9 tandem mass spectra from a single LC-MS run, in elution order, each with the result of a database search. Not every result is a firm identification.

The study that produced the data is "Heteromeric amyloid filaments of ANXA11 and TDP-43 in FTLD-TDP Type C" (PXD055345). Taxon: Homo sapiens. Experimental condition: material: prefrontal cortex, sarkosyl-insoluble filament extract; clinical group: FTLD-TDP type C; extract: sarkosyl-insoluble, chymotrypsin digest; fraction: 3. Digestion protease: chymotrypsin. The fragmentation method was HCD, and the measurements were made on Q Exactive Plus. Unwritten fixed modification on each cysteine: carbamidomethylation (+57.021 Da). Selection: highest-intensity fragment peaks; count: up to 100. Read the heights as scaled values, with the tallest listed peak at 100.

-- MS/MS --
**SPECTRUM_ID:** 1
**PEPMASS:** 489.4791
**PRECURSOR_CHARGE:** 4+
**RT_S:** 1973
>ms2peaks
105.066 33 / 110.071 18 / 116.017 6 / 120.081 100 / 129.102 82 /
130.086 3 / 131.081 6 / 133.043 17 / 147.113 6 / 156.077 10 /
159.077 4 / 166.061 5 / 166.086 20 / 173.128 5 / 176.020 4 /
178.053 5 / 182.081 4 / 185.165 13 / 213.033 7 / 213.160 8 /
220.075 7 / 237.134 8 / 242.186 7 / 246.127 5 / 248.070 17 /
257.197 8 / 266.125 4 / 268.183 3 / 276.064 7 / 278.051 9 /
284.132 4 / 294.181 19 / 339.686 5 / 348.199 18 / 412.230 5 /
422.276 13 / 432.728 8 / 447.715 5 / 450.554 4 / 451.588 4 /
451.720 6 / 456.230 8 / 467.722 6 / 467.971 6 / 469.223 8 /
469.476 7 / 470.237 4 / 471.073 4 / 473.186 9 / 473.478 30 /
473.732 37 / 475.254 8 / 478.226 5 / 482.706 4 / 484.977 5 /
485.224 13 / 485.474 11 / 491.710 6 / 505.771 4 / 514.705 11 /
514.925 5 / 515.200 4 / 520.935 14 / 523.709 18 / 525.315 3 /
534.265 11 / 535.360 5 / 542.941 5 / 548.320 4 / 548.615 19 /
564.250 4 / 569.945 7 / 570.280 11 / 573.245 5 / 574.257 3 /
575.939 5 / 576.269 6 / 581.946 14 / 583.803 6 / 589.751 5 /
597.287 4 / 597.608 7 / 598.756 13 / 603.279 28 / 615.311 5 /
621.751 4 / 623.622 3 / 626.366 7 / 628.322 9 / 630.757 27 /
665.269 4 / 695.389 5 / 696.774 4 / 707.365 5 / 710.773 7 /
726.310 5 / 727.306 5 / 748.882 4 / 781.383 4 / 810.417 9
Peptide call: SCM[+15.9949]HRQETVDCLKKF (prob. 0.95)
Molecular formula: C80H131N25O26S3
Mass error: +0.7 ppm
Neutral mass: 1953.887 Da
Termini: one end was not made by the enzyme
Residues the ladder does not order: R5-E7
Ion assignments: 110.071 imm(H), 120.081 imm(F), 133.043 imm(C(cam)), 166.086 y1, 220.075 a2, 248.070 b2, 268.183 y4(2+), 294.181 y2, 339.686 y5-17(2+), 348.199 y5(2+), 422.276 y3, 467.722 y14(4+), 467.971 y14(4+) 13C, 473.186 b7(2+), 473.478 p-64(4+), 473.732 p-64(4+) 13C, 475.254 y11(3+), 484.977 p-18(4+), 485.224 p-17(4+), 485.474 p-17(4+) 13C, 505.771 y8(2+), 514.705 b8-18(2+), 515.200 b8-17(2+), 520.935 y12(3+), 523.709 b8(2+), 535.360 y4, 569.945 y13(3+), 570.280 y13(3+) 13C, 573.245 b9(2+), 621.751 b10-18(2+), 630.757 b10(2+), 695.389 y5, 710.773 b11(2+), 810.417 y6

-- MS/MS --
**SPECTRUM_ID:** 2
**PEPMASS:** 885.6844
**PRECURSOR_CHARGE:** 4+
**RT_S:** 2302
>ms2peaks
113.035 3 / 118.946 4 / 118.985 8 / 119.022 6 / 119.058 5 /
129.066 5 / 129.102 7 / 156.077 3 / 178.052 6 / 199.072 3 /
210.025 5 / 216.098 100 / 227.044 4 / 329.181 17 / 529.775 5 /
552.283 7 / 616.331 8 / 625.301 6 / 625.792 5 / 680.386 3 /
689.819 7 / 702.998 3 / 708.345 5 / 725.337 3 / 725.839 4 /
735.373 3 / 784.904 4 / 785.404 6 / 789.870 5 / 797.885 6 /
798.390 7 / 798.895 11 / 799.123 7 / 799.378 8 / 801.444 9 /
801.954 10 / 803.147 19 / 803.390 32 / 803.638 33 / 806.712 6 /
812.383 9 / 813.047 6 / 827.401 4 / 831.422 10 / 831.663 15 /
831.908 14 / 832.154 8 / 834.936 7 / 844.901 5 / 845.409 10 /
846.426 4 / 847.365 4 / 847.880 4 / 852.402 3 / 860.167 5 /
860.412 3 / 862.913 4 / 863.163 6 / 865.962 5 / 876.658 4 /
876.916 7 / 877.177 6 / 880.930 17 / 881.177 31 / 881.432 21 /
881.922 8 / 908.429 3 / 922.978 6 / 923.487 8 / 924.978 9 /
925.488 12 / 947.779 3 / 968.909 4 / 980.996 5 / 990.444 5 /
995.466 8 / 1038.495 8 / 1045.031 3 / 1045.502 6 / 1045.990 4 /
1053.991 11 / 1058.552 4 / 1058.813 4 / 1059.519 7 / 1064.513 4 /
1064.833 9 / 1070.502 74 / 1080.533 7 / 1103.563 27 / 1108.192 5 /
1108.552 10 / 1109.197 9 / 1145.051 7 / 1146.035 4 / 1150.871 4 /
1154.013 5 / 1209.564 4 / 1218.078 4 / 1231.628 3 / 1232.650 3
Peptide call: TNLPQGSREHEEAEN[+0.9840]NEGGKKKPVQAPRMGTF isolated at M+2 (prob. 0.55); alternatively TNLPQGSREHEEAENN[+0.9840]EGGKKKPVQAPRMGTF isolated at M+2 (prob. 0.30)
Neutral mass: 3538.708 Da (M+2 peak)
Ion assignments under the best match: 199.072 b2-17, 216.098 b2, 329.181 b3, 552.283 y10(2+), 616.331 y11(2+), 625.301 b11(2+), 680.386 y12(2+), 689.819 b12(2+), 708.345 y6, 725.337 b13(2+), 725.839 b13(2+) 13C, 789.870 b14(2+), 801.444 y15(2+), 806.712 y22(3+), 812.383 b22(3+), 847.365 b15(2+), 852.402 y23(3+), 865.962 y16(2+), 880.930 p-17(4+), 881.177 p-17(4+) 13C, 881.432 p-17(4+) 13C2, 922.978 y17(2+), 923.487 y17(2+) 13C, 968.909 b17(2+), 995.466 y27(3+), 1045.031 y19(2+), 1070.502 y29(3+), 1080.533 y20(2+), 1103.563 y10, 1108.192 y30(3+), 1145.051 y21(2+), 1154.013 b21(2+), 1209.564 b22-17(2+), 1218.078 b22(2+)

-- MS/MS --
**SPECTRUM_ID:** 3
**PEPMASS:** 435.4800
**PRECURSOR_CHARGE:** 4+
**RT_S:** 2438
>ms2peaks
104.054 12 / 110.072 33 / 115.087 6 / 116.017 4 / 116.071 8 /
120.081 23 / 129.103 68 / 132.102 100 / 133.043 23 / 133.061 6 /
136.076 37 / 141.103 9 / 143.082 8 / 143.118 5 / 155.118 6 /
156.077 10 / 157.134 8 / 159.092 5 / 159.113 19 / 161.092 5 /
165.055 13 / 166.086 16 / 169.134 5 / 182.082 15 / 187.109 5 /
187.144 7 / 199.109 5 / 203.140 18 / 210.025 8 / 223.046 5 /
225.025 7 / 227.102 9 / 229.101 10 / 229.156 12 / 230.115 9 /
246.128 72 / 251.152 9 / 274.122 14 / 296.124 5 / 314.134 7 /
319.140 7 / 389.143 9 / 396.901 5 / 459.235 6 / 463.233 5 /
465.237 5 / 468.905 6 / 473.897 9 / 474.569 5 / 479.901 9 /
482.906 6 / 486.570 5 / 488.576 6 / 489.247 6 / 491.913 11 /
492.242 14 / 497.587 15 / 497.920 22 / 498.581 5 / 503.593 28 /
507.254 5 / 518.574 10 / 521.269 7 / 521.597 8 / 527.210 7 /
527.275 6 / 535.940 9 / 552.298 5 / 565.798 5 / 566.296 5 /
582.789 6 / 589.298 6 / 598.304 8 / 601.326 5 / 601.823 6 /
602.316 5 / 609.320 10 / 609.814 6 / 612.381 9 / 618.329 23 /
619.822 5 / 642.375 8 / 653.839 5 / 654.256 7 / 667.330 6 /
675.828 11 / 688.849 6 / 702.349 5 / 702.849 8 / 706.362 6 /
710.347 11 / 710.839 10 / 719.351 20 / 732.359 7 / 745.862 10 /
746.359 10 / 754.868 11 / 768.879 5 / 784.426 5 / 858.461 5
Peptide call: CLDQHVRKSPESVAL (prob. 0.99)
Molecular formula: C73H123N23O24S
Mass error: +4.4 ppm
Neutral mass: 1737.891 Da
Termini: one end was not made by the enzyme
Residues the ladder does not order: C1-L2, Q4-H5, V6-E11
Ion assignments: 110.072 imm(H), 132.102 y1, 133.043 a1, 203.140 y2, 246.128 a2, 274.122 b2, 296.124 SPE-18 internal, 314.134 SPE internal, 389.143 b3, 479.901 b12(3+), 602.316 b10-18(2+), 654.256 b5, 667.330 b11-17(2+), 675.828 b11(2+), 710.347 b12-18(2+), 710.839 b12-17(2+), 719.351 b12(2+), 768.879 b13(2+)

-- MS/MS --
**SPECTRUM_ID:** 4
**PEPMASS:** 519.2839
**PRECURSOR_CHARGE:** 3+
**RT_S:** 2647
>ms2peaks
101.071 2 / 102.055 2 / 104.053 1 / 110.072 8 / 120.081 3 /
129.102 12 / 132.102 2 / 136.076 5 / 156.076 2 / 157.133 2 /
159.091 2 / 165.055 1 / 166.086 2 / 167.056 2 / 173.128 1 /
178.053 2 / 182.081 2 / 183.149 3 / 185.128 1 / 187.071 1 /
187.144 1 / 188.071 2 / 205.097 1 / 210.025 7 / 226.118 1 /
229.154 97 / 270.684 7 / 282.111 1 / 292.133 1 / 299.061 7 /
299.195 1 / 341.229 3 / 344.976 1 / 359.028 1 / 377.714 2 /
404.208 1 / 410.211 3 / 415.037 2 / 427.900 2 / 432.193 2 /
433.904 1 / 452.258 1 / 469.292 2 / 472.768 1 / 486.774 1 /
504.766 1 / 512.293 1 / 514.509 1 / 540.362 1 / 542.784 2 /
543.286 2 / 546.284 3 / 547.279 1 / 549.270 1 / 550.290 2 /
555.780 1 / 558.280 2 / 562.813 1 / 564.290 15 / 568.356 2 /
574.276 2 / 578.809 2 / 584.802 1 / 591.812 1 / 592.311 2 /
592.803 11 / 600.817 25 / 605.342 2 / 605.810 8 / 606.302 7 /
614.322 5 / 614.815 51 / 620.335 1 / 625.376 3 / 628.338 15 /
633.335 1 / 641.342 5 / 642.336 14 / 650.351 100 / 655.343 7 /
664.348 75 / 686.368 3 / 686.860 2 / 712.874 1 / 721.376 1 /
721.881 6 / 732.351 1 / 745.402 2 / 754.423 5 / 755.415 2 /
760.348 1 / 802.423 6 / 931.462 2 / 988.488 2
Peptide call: IARQVGEGCRTVPL (prob. 0.99)
Molecular formula: C65H114N22O20S
Mass error: -0.1 ppm
Neutral mass: 1554.830 Da
Termini: one end was not made by the enzyme
Residues the ladder does not order: C9-R10
Ion assignments: 101.071 imm(Q), 102.055 imm(E), 132.102 y1, 157.133 a2, 185.128 b2, 187.071 GE internal, 229.154 y2, 341.229 b3, 377.714 b7(2+), 452.258 b4-17, 469.292 b4, 540.362 a5, 555.780 b10-17(2+), 564.290 b10(2+), 568.356 b5, 605.810 b11-18(2+), 606.302 b11-17(2+), 614.815 b11(2+), 625.376 b6, 655.343 b12-18(2+), 664.348 b12(2+), 686.368 y12(2+), 712.874 b13(2+), 721.881 y13(2+), 745.402 y6, 754.423 b7, 802.423 y7, 931.462 y8, 988.488 y9

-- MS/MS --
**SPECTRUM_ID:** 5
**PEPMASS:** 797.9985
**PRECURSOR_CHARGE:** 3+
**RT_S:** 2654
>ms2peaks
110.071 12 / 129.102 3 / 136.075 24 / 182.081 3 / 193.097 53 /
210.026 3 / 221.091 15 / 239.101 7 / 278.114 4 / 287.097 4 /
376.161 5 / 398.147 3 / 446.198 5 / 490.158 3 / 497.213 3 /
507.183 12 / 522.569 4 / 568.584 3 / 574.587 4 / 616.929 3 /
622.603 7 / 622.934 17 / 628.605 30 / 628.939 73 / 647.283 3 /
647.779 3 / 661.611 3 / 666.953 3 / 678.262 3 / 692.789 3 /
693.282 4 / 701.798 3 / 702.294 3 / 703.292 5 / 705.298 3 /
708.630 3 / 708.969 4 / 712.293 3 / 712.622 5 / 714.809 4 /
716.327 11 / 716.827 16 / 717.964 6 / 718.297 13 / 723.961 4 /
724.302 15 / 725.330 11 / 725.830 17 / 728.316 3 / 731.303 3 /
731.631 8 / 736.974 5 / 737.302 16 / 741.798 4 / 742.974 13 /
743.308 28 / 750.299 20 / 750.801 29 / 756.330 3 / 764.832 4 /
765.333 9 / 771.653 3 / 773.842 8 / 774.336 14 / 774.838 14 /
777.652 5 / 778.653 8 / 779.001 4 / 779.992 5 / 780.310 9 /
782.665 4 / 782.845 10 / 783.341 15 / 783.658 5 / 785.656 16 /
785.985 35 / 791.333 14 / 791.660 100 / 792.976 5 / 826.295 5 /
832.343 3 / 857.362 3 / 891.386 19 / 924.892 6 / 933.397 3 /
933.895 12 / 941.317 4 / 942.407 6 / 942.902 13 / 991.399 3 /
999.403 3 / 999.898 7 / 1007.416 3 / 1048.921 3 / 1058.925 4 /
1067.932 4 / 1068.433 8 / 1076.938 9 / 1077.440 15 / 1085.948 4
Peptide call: GYGNDGFDDRMRDGRGMGGHGY isolated at M+2 (prob. 0.99)
Molecular formula: C97H140N34O34S2
Neutral mass: 2390.974 Da (M+2 peak)
Residues the ladder does not order: G1-Y2, N4-D5, G6-D8, M11-R12, G14-R15, G16-G19
Ion assignments: 110.071 imm(H), 136.075 imm(Y), 182.081 y1, 193.097 a2, 221.091 b2, 239.101 y2, 278.114 b3, 287.097 GND internal, 376.161 y3, 446.198 y9(2+), 490.158 b5-17, 507.183 b5, 647.283 y12(2+), 647.779 y12(2+) 13C, 678.262 y7, 692.789 b12(2+), 716.327 y13-18(2+), 716.827 y13-17(2+), 725.330 y13(2+), 725.830 y13(2+) 13C, 741.798 b13-17(2+), 750.299 b13(2+), 750.801 b13(2+) 13C, 773.842 y14-18(2+), 774.336 y14-17(2+), 774.838 y14-17(2+) 13C, 782.845 y14(2+), 783.341 y14(2+) 13C, 791.333 p-18(3+), 791.660 p-17(3+), 826.295 b8, 891.386 y9, 933.397 y17-18(2+), 933.895 y17-17(2+), 941.317 b9, 942.407 y17(2+), 942.902 y17(2+) 13C, 991.399 y18-17(2+), 999.403 b19-17(2+), 999.898 b19-17(2+) 13C, 1067.932 b20-17(2+), 1068.433 b20-17(2+) 13C, 1076.938 y20-17(2+), 1077.440 y20-17(2+) 13C

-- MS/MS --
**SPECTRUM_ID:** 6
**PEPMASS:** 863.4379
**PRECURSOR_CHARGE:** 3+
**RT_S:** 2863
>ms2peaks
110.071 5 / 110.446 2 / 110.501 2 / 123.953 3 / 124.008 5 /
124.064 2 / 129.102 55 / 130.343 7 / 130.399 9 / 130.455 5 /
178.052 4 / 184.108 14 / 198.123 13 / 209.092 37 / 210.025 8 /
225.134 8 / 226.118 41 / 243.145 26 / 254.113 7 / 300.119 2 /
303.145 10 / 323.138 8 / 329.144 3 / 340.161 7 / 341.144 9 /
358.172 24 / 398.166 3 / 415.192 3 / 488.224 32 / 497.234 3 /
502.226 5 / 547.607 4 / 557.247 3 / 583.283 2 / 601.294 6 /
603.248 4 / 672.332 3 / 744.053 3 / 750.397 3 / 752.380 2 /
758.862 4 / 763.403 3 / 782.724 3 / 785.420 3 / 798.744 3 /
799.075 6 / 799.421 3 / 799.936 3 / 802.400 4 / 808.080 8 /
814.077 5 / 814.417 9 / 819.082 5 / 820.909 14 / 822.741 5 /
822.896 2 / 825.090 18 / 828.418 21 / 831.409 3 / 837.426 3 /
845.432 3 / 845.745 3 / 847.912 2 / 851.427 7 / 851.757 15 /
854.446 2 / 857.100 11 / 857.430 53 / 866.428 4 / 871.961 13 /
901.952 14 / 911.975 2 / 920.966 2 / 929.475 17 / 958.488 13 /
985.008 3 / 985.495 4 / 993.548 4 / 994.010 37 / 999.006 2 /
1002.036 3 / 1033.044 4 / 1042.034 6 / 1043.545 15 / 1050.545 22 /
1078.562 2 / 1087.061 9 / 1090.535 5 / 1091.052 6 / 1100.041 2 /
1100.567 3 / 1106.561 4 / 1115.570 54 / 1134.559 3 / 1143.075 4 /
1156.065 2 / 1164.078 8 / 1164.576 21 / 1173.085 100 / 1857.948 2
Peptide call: NKDGSVAIASKPREVREFN[+0.9840]GQHF isolated at M+1 (prob. 0.90)
Molecular formula: C112H175N35O36
Neutral mass: 2587.292 Da (M+1 peak)
Residues the ladder does not order: S10-K11, P12-F18, G20-Q21, H22-F23
Ion assignments: 110.071 imm(H), 225.134 b2-18, 226.118 b2-17, 243.145 b2, 303.145 y2, 340.161 b3-18, 341.144 b3-17, 358.172 b3, 398.166 b4-17, 415.192 b4, 488.224 y4, 502.226 b5, 583.283 b6-18, 601.294 b6, 603.248 y5, 672.332 b7, 744.053 y20(3+), 758.862 y12(2+), 785.420 b8, 825.090 y22(3+), 857.100 p-18(3+), 857.430 p-17(3+), 866.428 y14(2+), 901.952 y15(2+), 958.488 y16(2+), 985.008 y17-18(2+), 985.495 y17-17(2+), 994.010 y17(2+), 1042.034 b19-17(2+), 1043.545 y18(2+), 1050.545 b19(2+), 1087.061 y19(2+), 1106.561 y20-18(2+), 1115.570 y20(2+), 1134.559 b21-17(2+), 1143.075 b21(2+), 1164.078 y21-18(2+), 1164.576 y21-17(2+), 1173.085 y21(2+)

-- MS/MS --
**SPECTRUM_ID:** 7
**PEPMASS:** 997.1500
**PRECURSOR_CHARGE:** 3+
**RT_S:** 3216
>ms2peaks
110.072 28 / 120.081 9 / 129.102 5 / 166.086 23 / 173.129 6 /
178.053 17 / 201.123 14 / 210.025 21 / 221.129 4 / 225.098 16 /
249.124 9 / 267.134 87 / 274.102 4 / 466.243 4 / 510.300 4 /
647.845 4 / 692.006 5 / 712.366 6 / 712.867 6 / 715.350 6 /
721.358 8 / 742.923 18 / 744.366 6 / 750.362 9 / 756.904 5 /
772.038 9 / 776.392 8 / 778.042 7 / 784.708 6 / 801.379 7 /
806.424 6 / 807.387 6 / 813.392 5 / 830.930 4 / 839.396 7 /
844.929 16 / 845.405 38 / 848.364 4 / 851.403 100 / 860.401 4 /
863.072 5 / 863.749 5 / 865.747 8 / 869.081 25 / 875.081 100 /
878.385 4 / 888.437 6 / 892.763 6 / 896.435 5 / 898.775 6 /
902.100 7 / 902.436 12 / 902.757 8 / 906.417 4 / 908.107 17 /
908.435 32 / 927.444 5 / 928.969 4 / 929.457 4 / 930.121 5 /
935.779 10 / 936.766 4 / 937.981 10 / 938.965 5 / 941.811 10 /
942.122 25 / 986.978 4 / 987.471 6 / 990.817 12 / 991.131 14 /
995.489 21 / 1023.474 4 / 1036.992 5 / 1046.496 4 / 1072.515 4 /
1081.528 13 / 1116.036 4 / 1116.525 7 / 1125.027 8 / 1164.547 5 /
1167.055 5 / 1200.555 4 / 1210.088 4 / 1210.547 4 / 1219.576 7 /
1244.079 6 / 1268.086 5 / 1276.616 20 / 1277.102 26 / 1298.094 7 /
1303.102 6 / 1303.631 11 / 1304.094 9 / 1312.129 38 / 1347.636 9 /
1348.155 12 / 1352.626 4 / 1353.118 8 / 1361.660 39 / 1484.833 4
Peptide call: HSQISKSRQELEQHSVDTASTSDAVTF isolated at M+1 (prob. 0.99)
Molecular formula: C124H198N38O48
Neutral mass: 2988.428 Da (M+1 peak)
Residues the ladder does not order: H1-S2, Q3-I4, S5-L11, T18-A19, T21-D23
Ion assignments: 110.072 imm(H), 120.081 imm(F), 166.086 y1, 225.098 b2, 249.124 y2-18, 267.134 y2, 274.102 SDA internal, 466.243 b4, 647.845 b11(2+), 712.366 b12(2+), 712.867 b12(2+) 13C, 776.392 b13(2+), 844.929 b14(2+), 888.437 b15(2+), 928.969 b16-18(2+), 929.457 b16-17(2+), 937.981 b16(2+), 986.978 b17-17(2+), 987.471 b17-17(2+) 13C, 990.817 p-18(3+), 991.131 p-17(3+), 995.489 b17(2+), 1036.992 b18-18(2+), 1072.515 b19-18(2+), 1081.528 b19(2+), 1116.036 b20-18(2+), 1116.525 b20-17(2+), 1125.027 b20(2+), 1167.055 b21-17(2+), 1210.088 b22-18(2+), 1268.086 b23-17(2+), 1276.616 b23(2+), 1303.102 b24-18(2+), 1303.631 b24-17(2+), 1312.129 b24(2+), 1352.626 b25-18(2+), 1353.118 b25-17(2+), 1361.660 b25(2+)

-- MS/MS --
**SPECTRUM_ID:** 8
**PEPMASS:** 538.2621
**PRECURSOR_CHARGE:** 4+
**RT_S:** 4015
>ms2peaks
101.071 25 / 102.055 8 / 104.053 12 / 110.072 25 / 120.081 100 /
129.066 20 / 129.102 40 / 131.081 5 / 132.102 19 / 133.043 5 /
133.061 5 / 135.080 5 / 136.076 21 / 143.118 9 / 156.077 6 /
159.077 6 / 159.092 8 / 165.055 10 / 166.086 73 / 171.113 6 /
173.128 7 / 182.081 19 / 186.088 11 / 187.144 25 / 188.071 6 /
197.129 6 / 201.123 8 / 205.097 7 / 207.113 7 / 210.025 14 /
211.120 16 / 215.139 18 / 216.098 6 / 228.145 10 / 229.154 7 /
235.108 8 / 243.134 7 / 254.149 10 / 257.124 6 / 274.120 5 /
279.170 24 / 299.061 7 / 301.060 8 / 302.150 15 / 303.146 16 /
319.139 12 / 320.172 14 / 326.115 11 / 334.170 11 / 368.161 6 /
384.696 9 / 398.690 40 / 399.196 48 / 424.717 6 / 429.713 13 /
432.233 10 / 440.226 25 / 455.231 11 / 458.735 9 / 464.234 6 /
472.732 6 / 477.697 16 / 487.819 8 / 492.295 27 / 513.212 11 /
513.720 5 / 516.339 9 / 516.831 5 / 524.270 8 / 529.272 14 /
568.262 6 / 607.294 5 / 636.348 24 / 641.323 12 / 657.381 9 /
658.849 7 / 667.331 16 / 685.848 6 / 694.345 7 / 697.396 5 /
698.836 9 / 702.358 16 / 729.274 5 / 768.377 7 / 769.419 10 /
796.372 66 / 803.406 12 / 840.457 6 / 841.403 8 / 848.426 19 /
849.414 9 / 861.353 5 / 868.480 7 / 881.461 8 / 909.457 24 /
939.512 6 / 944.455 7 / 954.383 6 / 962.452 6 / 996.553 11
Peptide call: GAGAVGVRLVEDAPQCHEHF isolated at M+1 (prob. 0.90)
Molecular formula: C92H141N29O29S
Neutral mass: 2149.019 Da (M+1 peak)
Residues the ladder does not order: G1-A2, V5-D12, P14-Q15, C16-E18
Ion assignments: 101.071 a2, 102.055 imm(E), 110.072 imm(H), 120.081 imm(F), 129.066 b2, 133.043 imm(C(cam)), 166.086 y1, 186.088 b3, 257.124 b4, 303.146 y2, 477.697 y7(2+), 513.212 y8(2+), 702.358 b15-17(2+), 729.274 y5, 954.383 y7

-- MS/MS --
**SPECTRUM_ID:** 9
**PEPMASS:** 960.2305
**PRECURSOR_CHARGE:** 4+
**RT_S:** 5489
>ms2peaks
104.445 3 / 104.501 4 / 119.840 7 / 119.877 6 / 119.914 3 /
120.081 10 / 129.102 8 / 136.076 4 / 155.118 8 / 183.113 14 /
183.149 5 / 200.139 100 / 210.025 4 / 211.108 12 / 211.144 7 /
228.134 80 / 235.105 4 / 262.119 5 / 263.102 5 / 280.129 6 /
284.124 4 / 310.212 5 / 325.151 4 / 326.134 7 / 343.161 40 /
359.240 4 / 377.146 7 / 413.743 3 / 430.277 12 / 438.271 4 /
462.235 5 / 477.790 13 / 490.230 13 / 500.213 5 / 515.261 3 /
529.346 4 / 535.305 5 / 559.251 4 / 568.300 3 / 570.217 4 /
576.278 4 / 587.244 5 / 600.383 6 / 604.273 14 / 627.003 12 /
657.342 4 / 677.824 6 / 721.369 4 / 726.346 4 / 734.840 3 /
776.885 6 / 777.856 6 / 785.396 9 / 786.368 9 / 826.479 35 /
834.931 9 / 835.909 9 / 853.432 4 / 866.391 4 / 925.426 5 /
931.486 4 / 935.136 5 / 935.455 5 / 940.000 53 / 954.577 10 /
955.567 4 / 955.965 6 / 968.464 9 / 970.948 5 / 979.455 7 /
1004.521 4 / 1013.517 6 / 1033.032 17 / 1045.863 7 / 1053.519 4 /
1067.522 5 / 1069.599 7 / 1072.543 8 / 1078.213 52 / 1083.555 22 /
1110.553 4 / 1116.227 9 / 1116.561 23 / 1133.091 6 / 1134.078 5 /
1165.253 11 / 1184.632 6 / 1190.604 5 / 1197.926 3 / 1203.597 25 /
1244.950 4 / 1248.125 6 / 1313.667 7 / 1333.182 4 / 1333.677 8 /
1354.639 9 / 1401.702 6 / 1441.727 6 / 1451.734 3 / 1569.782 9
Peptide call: NLDFNPPHVHGIDDVTGEPLVQQEDDKPEAVAARL isolated at M+2 (prob. 0.99)
Molecular formula: C167H259N47O57
Neutral mass: 3836.893 Da (M+2 peak)
Residues the ladder does not order: N1-L2, H8-V9, G11-I12, P19-L20, P28-E29, A33-L35
Ion assignments: 120.081 imm(F), 183.149 PL-28 internal, 200.139 a2, 211.108 b2-17, 211.144 PL internal, 228.134 b2, 262.119 FN internal, 263.102 DF internal, 284.124 GEP internal, 310.212 PLV internal, 325.151 b3-18, 326.134 b3-17, 343.161 b3, 359.240 y3, 377.146 DFN internal, 413.743 y8(2+), 430.277 y4, 438.271 PLVQ internal, 462.235 a4, 477.790 y9(2+), 490.230 b4, 529.346 y5, 535.305 y10(2+), 568.300 PPHVH internal, 576.278 a5, 587.244 b5-17, 600.383 y6, 604.273 b5, 627.003 y17(3+), 657.342 y12(2+), 721.369 y13(2+), 776.885 y14-17(2+), 777.856 b14-17(2+), 785.396 y14(2+), 786.368 b14(2+), 826.479 y8, 834.931 y15(2+), 931.486 y17-17(2+), 940.000 y17(2+), 954.577 y9, 970.948 b18-17(2+), 979.455 b18(2+), 1004.521 y18(2+), 1013.517 y28(3+), 1033.032 y19(2+), 1045.863 y29(3+), 1069.599 y10, 1078.213 y30(3+), 1083.555 y20(2+), 1116.227 y31(3+), 1116.561 y31(3+) 13C, 1133.091 y21(2+), 1165.253 y32(3+), 1184.632 y11, 1190.604 y22(2+), 1203.597 y33(3+), 1248.125 y23(2+), 1313.667 y12, 1333.182 y25(2+), 1333.677 y25(2+) 13C, 1401.702 y26(2+), 1441.727 y13, 1569.782 y14